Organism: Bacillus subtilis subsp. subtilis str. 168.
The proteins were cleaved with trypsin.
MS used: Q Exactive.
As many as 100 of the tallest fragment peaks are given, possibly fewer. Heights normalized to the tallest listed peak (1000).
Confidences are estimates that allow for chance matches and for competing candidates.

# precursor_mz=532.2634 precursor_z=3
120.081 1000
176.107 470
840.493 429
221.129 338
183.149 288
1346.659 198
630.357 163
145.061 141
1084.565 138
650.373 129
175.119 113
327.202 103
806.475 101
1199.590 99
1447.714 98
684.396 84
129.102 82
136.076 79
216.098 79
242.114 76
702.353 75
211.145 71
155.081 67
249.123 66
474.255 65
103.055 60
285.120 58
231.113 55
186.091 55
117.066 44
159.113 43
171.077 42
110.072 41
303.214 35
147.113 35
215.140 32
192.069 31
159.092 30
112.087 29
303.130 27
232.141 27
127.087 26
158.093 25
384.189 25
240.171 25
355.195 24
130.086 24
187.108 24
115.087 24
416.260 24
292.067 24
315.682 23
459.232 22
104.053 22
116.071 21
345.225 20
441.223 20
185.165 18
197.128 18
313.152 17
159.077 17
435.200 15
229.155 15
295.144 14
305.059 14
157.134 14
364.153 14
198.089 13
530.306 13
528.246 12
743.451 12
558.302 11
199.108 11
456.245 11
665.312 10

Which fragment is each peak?
mz,ion
175.12,y1 +R
232.14,y2 +G
345.23,y3 +I
416.26,y4 +A
650.37,y6 +PH
806.48,y7 +R
1084.57,y9 +YD
1199.59,y10 +D
1346.66,y11 +F
1447.71,y12 +T
249.12,b2 +FT
158.09,y1-NH3
231.11,b2-H2O
221.13,a2
364.15,internal TFD
435.20,internal YDR
110.07,Imm-H
112.09,Imm-R-NH3
120.08,Imm-F
136.08,Imm-Y

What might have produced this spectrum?
FTFDYDRPHAIGR, probability 0.99

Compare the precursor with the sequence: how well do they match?
The calculated m/z is 532.2636, so the error is -0.3 ppm.

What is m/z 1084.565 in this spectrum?
At m/z 1084.565 the ion is y9, which denotes the last 9 residues (YDRPHAIGR), charge 1+.

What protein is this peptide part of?
Probable glycine dehydrogenase (decarboxylating) subunit 2 (gcvPB, P54377), residues 311 to 323.

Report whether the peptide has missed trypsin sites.
It has none.